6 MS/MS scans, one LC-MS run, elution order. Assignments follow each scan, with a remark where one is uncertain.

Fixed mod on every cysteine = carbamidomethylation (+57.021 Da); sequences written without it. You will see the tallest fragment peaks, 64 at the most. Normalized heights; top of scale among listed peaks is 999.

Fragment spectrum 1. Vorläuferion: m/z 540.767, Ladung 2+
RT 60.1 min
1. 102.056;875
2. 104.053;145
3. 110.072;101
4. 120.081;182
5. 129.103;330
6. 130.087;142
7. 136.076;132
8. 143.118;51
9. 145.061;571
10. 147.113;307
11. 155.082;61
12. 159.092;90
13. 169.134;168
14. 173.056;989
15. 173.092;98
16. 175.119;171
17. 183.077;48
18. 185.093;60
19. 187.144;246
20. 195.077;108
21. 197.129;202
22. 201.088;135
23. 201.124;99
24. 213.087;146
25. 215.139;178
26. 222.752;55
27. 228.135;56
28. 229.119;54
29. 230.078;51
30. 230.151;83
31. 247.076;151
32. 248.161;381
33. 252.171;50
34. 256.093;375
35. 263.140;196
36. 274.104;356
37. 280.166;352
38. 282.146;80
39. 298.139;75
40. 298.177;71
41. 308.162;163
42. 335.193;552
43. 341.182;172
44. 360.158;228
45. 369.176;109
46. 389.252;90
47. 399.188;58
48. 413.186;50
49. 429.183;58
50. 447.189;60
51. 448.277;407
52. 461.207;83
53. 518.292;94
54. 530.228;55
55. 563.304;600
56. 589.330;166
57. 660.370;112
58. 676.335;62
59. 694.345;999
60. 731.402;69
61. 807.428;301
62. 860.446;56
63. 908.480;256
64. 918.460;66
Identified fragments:
immonium E: 102.056
immonium M: 104.053
y1-H2O: 129.103
y1-NH3: 130.087
a1: 145.061
y1: 147.113
b1: 173.056
int TL-CO: 187.144
int TL-H2O: 197.129
int LS: 201.124
int TL: 215.139
int DL: 229.119
y2-H2O: 230.151
int MD: 247.076
y2: 248.161
b2-H2O: 256.093
b2: 274.104
y3: 335.193
int LMD: 360.158
b3-H2O: 369.176
int MDLS: 447.189
y4: 448.277
int TLMD: 461.207
y5: 563.304
y6-H2O: 676.335
y6: 694.345
y7: 807.428
y8: 908.480
Interpretation: [Carbamyl]-ETLMDLSTK
Probability: 99%

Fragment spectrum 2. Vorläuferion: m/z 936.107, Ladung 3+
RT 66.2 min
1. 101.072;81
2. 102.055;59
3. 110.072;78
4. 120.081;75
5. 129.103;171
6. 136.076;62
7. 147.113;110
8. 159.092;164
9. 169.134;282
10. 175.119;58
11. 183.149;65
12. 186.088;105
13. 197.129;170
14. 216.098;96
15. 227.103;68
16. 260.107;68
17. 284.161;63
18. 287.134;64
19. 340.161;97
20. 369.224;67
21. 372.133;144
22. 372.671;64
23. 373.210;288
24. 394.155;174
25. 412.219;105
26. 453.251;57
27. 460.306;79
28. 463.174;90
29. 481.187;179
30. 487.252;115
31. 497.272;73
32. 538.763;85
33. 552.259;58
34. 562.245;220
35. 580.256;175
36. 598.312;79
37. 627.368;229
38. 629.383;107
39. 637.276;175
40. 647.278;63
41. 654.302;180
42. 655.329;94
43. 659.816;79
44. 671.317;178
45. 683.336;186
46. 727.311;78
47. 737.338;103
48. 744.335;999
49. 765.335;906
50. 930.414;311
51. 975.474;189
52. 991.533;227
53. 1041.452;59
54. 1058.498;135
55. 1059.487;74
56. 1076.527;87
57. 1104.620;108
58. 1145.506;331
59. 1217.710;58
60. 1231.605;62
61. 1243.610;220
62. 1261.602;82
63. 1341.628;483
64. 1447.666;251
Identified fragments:
immonium Q: 101.072
immonium E: 102.055
immonium H: 110.072
y1-H2O: 129.103
y1: 147.113
immonium W: 159.092
int PV-CO: 169.134
int GQ: 186.088
int PV: 197.129
int SQ: 216.098
int EP: 227.103
int PVS: 284.161
int TGQ: 287.134
int PCN: 372.133
y6 2+: 372.671
y3: 373.210
int PVSQ: 412.219
y4: 487.252
int PLTGQ: 497.272
b10-NH3 2+: 538.763
y5: 647.278
b6: 654.302
b13-NH3 2+: 659.816
y11 2+: 671.317
y6-NH3: 727.311
y6: 744.335
b7-NH3: 765.335
y7: 930.414
b9-NH3: 975.474
y8-NH3: 1041.452
y9: 1145.506
b12-NH3: 1261.602
y11: 1341.628
b14-NH3: 1447.666
Interpretation: CLHSVGQPLTGQGEPVSQWPCNPEK at M+1
Probability: 85%

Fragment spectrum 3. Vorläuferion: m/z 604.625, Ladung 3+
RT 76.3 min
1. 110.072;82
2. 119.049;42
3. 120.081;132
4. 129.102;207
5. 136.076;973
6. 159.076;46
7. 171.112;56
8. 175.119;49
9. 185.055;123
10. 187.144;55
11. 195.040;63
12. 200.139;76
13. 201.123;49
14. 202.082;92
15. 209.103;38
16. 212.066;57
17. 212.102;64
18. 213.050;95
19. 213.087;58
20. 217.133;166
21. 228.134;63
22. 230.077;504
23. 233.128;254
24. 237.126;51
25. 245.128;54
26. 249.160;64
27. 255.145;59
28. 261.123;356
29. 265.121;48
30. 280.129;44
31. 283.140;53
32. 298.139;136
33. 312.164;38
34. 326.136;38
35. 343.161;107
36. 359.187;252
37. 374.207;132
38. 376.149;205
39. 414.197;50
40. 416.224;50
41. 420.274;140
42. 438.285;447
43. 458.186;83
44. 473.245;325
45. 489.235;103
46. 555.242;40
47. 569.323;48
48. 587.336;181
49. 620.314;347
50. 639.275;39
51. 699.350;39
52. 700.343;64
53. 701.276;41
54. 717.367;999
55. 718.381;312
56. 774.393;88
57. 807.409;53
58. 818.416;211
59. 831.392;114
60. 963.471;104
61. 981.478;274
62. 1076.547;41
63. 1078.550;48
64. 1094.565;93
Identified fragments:
immonium F: 120.081
immonium Y: 136.076
y1: 175.119
int NI-CO: 200.139
a2: 202.082
b2-H2O: 212.066
b2-NH3: 213.050
int DP: 213.087
int PF-CO: 217.133
int NI: 228.134
b2: 230.077
int PY-CO: 233.128
y5 2+: 237.126
int PF: 245.128
y2-NH3: 255.145
int PY: 261.123
y3-NH3: 312.164
b3-NH3: 326.136
b3: 343.161
y7 2+: 359.187
int PYI: 374.207
int DPY: 376.149
y4: 416.224
b4: 458.186
y5: 473.245
int IDPY: 489.235
b5: 555.242
y6: 620.314
y7-H2O: 699.350
y7-NH3: 700.343
b6-NH3: 701.276
y7: 717.367
y8: 818.416
b7: 831.392
y9-H2O: 963.471
y9: 981.478
y10-H2O: 1076.547
y10: 1094.565
Interpretation: DNIDPYIYTPFGSGPR
Probability: 99%

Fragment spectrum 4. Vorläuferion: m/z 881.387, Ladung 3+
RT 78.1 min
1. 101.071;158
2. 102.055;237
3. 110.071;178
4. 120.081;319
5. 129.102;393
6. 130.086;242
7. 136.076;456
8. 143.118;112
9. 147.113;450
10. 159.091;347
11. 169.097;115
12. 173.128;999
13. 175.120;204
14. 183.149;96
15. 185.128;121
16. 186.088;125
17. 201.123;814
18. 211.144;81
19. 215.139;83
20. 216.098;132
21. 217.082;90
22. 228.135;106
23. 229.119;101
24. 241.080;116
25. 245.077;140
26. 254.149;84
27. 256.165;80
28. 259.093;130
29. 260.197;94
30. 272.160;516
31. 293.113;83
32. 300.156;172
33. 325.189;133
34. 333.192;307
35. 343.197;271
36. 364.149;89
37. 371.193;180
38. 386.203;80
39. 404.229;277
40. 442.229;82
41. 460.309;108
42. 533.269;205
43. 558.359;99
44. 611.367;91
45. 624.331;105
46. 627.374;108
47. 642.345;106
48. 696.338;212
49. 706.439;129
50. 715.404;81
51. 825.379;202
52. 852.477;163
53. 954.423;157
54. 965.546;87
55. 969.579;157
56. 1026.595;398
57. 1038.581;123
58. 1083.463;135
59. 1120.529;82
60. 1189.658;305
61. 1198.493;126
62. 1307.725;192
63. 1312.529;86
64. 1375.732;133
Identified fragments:
immonium E: 102.055
y1-H2O: 129.102
y1-NH3: 130.086
immonium Y: 136.076
y1: 147.113
immonium W: 159.091
a2: 173.128
int LA: 185.128
b2: 201.123
int NT: 216.098
int TD: 217.082
int LN: 228.135
int LD: 229.119
int EE-H2O: 241.080
int DE: 245.077
b3-H2O: 254.149
int LAA: 256.165
int EE: 259.093
b3: 272.160
int EY: 293.113
int ALD: 300.156
b4-H2O: 325.189
y2: 333.192
b4: 343.197
int YEA: 364.149
int AALD: 371.193
y3: 404.229
y4: 533.269
b7-H2O: 624.331
b7: 642.345
y5: 696.338
y6: 825.379
y7: 954.423
y8: 1083.463
y9: 1198.493
y10: 1312.529
Interpretation: SLAALDALNTDDENDEEEYEAWK at M+1
Probability: 90%
Likely also present: SIGQWYGPNTVAQVLK/2 at m/z 880.97, with y2 260.197, b4 386.203, y5 558.359, y9 969.579, y10 1026.595, y11 1189.658, y12 1375.732

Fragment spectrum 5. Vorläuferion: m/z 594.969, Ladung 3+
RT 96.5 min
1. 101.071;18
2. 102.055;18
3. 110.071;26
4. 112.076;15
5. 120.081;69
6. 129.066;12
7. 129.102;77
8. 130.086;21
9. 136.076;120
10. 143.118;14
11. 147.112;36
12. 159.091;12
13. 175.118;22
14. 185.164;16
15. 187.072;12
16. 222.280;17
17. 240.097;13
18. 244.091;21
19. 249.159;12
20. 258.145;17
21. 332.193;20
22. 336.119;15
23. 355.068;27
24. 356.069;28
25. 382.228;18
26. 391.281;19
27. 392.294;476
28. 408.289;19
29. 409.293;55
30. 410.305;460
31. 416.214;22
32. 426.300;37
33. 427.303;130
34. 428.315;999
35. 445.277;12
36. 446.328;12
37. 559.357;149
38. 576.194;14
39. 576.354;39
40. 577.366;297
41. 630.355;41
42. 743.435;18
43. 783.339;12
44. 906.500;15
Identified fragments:
immonium Q: 101.071
a1: 102.055
y1-H2O: 129.102
y1-NH3: 130.086
immonium Y: 136.076
y1: 147.112
y2-NH3: 258.145
y3: 332.193
y4: 445.277
b5-H2O: 576.194
y6: 630.355
y7: 743.435
y8: 906.500
Interpretation: EQ[Deamidated]GYDVIAYLANIGQK
Probability: 85%

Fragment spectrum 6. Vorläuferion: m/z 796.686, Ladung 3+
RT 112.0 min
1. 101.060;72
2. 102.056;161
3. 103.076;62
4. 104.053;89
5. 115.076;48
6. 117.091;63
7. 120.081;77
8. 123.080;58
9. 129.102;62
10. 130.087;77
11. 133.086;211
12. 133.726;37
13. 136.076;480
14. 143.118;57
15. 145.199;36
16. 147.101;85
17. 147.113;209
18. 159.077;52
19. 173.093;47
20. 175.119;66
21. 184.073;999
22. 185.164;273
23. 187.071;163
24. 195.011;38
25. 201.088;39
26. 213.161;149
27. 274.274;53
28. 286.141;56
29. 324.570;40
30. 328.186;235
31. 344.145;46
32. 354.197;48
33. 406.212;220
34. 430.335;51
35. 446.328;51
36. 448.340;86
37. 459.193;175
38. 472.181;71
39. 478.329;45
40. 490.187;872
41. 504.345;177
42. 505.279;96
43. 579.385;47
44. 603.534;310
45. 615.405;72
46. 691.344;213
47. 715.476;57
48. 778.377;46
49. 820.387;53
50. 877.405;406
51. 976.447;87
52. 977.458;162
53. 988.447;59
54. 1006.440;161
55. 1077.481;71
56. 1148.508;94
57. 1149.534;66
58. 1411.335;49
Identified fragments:
immonium E: 102.056
immonium M: 104.053
y1-H2O: 129.102
y1-NH3: 130.087
immonium Y: 136.076
y1: 147.113
a2: 185.164
b2: 213.161
int GEV: 286.141
b3: 328.186
int DVE: 344.145
y3: 406.212
y4: 505.279
y6: 691.344
y7: 820.387
y8: 877.405
y9-H2O: 988.447
y9: 1006.440
y10: 1077.481
y11: 1148.508
Interpretation: LVDVEEMNYM[Oxidation]AAEGEGEVCVK
Probability: 60%
Competing matches: LVDVEEM[Oxidation]NYMAAEGEGEVCVK, probability 40%
The peaks do not settle the modification site.

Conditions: Taxonomy: Homo sapiens. The digestion used trypsin. The experiment used HCD for fragmentation.